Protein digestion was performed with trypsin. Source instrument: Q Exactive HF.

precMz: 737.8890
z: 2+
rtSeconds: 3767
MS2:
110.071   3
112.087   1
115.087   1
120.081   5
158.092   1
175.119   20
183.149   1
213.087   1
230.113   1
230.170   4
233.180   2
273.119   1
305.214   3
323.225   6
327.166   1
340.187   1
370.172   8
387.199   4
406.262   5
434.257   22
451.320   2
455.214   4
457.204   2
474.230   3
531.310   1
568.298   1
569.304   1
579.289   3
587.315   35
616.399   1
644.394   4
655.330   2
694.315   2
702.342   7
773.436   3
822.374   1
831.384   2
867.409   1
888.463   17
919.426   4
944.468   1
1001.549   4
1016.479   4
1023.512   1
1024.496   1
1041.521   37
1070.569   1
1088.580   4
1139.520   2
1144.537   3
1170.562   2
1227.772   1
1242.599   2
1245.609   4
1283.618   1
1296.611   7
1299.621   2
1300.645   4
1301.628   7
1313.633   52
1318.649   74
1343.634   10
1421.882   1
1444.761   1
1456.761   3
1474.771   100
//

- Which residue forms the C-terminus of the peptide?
  Arginine, symbol R.

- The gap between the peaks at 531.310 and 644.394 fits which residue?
  A gap of 113.084 fits leucine or isoleucine (L/I), residue mass 113.084.

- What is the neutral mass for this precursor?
  Mass (neutral) 1473.763 Da, computed as (m/z − 1.00728) × 2.

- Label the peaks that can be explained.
  y1 175.119; y3 387.199; y4 474.230; y5 587.315; y6 702.342; y7 831.384; y8 944.468; y9 1041.521; b1 434.257; b2 531.310; b3 644.394; b4 773.436; b5 888.463; b6 1001.549; b7 1088.580; y1-17 158.092; y2-17 273.119; y3-17 370.172; y4-17 457.204; y5-18 569.304; y9-18 1023.512; y9-17 1024.496; b7-18 1070.569; a1 406.262; a3 616.399; parent 1474.771; internal PIE 340.187; internal PIED 455.214; internal PIEDL 568.298; internal PIEDLS 655.330; immonium R-17 112.087; tag ion 305.214

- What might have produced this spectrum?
  [+304.2071]-EPIEDLSPDR
Match probability: 0.99

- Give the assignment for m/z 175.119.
  m/z 175.119 is assigned as y1, that is, the last residue (R), charge 1+.